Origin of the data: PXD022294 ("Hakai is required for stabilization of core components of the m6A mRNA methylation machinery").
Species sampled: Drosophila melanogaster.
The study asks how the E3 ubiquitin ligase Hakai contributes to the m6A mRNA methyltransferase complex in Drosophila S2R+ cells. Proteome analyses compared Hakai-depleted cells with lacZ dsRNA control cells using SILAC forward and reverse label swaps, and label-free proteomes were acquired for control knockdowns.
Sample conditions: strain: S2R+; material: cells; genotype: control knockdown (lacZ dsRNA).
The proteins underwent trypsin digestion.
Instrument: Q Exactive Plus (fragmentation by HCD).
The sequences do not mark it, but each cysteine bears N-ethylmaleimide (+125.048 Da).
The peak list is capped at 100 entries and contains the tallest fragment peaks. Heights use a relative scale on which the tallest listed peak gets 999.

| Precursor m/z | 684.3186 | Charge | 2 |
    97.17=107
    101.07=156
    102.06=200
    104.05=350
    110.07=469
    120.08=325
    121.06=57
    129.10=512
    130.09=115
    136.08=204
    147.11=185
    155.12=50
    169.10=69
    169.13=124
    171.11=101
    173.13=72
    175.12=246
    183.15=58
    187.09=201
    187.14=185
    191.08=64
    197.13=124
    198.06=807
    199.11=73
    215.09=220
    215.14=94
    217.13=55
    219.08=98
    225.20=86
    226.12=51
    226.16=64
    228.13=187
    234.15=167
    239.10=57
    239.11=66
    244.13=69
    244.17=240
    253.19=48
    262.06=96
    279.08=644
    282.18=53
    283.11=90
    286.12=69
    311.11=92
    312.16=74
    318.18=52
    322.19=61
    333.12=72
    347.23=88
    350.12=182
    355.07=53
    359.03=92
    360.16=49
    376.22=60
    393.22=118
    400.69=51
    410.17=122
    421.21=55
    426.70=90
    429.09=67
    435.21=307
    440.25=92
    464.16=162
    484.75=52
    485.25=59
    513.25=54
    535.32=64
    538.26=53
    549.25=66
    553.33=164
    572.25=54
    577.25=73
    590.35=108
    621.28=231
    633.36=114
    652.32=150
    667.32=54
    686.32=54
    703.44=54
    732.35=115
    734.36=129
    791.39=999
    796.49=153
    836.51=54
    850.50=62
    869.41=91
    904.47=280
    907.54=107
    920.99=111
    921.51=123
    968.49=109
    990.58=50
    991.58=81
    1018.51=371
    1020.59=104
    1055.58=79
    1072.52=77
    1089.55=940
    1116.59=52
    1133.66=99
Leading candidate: MM[Oxidation]ANLGLCAFR (70%); M[Oxidation]MANLGLCAFR (25%)
These differ only in where the modification sits.
Protein match: Eukaryotic translation initiation factor 3 subunit C (eIF3c, A1ZAX1)
Protein positions: 578-588
Protein's organism: Drosophila melanogaster
Neutral mass: 1366.623 Da
Annotation, taking the likeliest candidate: 104.05 -> imm M | 120.08 -> imm F | 175.12 -> y(1)+ | 215.09 -> b(2)-CH4SO+ | 279.08 -> b(2)+ | 286.12 -> b(3)-CH4SO+ | 322.19 -> y(2)+ | 333.12 -> int. M[Oxidation]AN | 350.12 -> b(3)+ | 393.22 -> y(3)+ | 464.16 -> b(4)+ | 513.25 -> b(5)-CH4SO+ | 549.25 -> a(5)+ | 577.25 -> b(5)+ | 621.28 -> y(4)+ | 652.32 -> precursor-CH4SO++ | 734.36 -> y(5)+ | 791.39 -> y(6)+ | 904.47 -> y(7)+ | 1018.51 -> y(8)+ | 1072.52 -> y(9)-NH3+ | 1089.55 -> y(9)+